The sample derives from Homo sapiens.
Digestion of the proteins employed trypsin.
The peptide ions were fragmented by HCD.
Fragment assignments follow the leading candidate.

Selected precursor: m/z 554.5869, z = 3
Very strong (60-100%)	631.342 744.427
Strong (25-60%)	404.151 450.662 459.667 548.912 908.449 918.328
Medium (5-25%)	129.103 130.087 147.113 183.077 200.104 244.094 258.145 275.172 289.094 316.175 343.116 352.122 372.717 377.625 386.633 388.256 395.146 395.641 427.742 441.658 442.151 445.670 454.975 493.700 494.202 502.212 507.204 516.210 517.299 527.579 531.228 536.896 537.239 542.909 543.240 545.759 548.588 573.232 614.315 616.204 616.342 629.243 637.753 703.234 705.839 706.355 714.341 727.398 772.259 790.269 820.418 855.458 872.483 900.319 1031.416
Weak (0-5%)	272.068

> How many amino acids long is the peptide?
A total of 14 residues.

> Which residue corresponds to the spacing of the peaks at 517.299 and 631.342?
Subtraction gives 114.043, which matches the residue mass of asparagine (N) (114.043).

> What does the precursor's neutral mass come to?
1660.739 Da, where the mass equals 3 times (m/z − 1.00728).

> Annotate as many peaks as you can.
147.113: y1
275.172: y2
388.256: y3
517.299: y4
631.342: y5
316.175: y5(2+)
744.427: y6
372.717: y6(2+)
872.483: y7
714.341: y12(2+)
616.204: b5
703.234: b6
352.122: b6(2+)
790.269: b7
395.641: b7(2+)
918.328: b8
459.667: b8(2+)
1031.416: b9
516.210: b9(2+)
573.232: b10(2+)
637.753: b11(2+)
129.103: y1-H2O
130.087: y1-NH3
258.145: y2-NH3
614.315: y5-NH3
727.398: y6-NH3
855.458: y7-NH3
427.742: y7-H2O(2+)
343.116: b6-H2O(2+)
772.259: b7-H2O
386.633: b7-H2O(2+)
900.319: b8-H2O
450.662: b8-H2O(2+)
507.204: b9-H2O(2+)
629.243: b11-NH3(2+)
548.588: precursor-H2O(3+)
548.912: precursor-NH3(3+)
244.094: internal NE

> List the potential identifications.
SM(ox)EHDSSQLNELQK
Confidence: 0.99

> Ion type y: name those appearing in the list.
y1, y2, y3, y4, y5, y6, y7 and y12.

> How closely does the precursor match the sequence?
Calc. m/z 554.5860, error +1.6 ppm.

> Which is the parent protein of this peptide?
Coiled-coil domain-containing protein 172 (CCDC172, P0C7W6), residues 153 to 166.